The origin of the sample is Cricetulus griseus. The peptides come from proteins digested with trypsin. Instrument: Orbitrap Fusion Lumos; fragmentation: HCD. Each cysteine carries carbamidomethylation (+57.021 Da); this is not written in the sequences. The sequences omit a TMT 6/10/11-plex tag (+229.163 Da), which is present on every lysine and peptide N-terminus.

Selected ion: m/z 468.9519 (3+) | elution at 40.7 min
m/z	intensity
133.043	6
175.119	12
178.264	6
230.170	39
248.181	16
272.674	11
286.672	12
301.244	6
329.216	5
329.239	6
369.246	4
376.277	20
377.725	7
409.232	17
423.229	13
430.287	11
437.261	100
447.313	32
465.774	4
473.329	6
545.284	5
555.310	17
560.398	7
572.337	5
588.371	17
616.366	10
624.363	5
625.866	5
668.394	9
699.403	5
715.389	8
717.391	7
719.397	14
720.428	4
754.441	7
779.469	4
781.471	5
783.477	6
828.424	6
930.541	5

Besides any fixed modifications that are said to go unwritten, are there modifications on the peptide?
No, there is none to report.

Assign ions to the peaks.
133.043: imm. C(cam), 230.170: intact tag, 286.672: b3++, 376.277: y1, 423.229: b5++, 430.287: y2-NH3, 447.313: y2, 555.310: b3-NH3, 560.398: y3, 572.337: b3, 668.394: b4-NH3, 720.428: y4, 828.424: b5-NH3

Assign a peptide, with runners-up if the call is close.
RGELCIAK, firm

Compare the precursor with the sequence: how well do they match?
theoretical_mz=468.9514; error=+1.0 ppm.